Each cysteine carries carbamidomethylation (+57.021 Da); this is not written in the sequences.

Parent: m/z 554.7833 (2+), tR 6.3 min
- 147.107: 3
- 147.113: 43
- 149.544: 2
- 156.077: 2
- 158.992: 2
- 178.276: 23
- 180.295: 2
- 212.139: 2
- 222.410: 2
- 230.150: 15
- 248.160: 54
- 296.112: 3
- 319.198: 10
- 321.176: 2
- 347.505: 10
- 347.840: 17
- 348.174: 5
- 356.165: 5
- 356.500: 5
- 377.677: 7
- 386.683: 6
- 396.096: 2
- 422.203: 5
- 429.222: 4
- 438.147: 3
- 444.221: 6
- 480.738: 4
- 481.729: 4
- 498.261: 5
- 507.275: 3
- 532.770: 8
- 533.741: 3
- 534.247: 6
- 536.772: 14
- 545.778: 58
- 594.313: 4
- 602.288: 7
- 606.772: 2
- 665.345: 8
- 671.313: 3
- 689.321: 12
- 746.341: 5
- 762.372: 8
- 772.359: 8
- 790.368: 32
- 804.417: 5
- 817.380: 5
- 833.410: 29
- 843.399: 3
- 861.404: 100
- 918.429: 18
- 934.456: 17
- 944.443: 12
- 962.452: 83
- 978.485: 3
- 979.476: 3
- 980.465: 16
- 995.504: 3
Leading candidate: [Acetyl]-ASSRASSTATK, confident, 99%
PTMs: acetylation on the N-terminus | Elemental formula: C43H77N15O19 | Precursor mass error: +0.0 ppm | Explained intensity: 75% | Bonds covered: 8 of 10 | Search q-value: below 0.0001 | Protein match: Isoform 2 of U4/U6 small nuclear ribonucleoprotein Prp4 (PRPF4, O43172-2) | Residues: 2-12 | Species: Homo sapiens
Interpreted peaks:
- y1, 147.113
- y2-H2O, 230.150
- y2, 248.160
- y3, 319.198
- b8-H2O++, 386.683
- b9-H2O++, 422.203
- b4, 444.221
- b10++, 481.729
- y10++, 498.261
- y5, 507.275
- prec-H2O++, 545.778
- y6, 594.313
- b6, 602.288
- y7, 665.345
- b7-H2O, 671.313
- b7, 689.321
- a8, 762.372
- b8-H2O, 772.359
- b8, 790.368
- y8-NH3, 804.417
- a9, 833.410
- b9-H2O, 843.399
- b9, 861.404
- a10, 934.456
- b10-H2O, 944.443
- b10, 962.452
- y10-NH3, 978.485
- y10, 995.504

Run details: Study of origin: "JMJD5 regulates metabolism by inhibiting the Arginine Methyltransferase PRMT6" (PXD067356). The study's record names Homo sapiens and Mus musculus. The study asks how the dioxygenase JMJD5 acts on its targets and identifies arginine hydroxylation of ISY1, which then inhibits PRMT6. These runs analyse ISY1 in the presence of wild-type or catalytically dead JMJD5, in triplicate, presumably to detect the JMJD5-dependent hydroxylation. Sample conditions: genotype: JMJD5 catalytically dead mutant. Digested with trypsin. These are HCD spectra acquired on Orbitrap Fusion Lumos.